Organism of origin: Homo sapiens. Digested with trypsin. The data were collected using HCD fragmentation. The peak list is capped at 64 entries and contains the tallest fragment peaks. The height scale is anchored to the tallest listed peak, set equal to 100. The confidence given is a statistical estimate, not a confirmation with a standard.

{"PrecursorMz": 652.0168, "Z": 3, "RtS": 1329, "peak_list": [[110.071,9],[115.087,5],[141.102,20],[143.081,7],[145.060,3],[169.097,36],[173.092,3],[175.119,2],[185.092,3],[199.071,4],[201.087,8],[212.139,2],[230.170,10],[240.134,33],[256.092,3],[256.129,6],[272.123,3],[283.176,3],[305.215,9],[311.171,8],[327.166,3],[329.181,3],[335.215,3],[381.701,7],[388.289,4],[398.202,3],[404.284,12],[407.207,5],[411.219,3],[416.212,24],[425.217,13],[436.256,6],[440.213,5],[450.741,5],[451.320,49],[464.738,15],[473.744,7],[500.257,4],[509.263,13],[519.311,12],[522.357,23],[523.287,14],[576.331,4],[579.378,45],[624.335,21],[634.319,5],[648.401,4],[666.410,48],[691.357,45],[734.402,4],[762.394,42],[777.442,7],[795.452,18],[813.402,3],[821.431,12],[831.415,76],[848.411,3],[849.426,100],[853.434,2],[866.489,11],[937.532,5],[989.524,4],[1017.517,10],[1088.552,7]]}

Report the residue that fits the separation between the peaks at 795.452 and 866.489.
The residue matching the gap of 71.037 is alanine (A), residue mass 71.037.

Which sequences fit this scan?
{"[+304.2071]-VN[+0.9840]GDASPAAAESGAK[+304.2071]": "firm"}

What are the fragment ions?
115.087 → int(AA-CO)
141.102 → int(PA-CO)
143.081 → int(AA)
145.060 → int(SG)
169.097 → int(PA)
173.092 → int(AE-CO)
185.092 → int(SP)
201.087 → int(AE)
240.134 → int(PAA)
256.129 → int(ASP)
272.123 → int(AAE)
305.215 → cleaved tag
311.171 → int(PAAA)
327.166 → int(ASPA)
404.284 → b1
440.213 → int(PAAAE)
451.320 → y1
519.311 → b2
522.357 → y2
576.331 → b3
579.378 → y3
648.401 → y4-H2O
666.410 → y4
691.357 → b4
734.402 → a5
762.394 → b5
777.442 → y5-H2O
795.452 → y5
821.431 → a6
831.415 → b6-H2O
849.426 → b6
866.489 → y6
937.532 → y7
989.524 → a8
1017.517 → b8
1088.552 → b9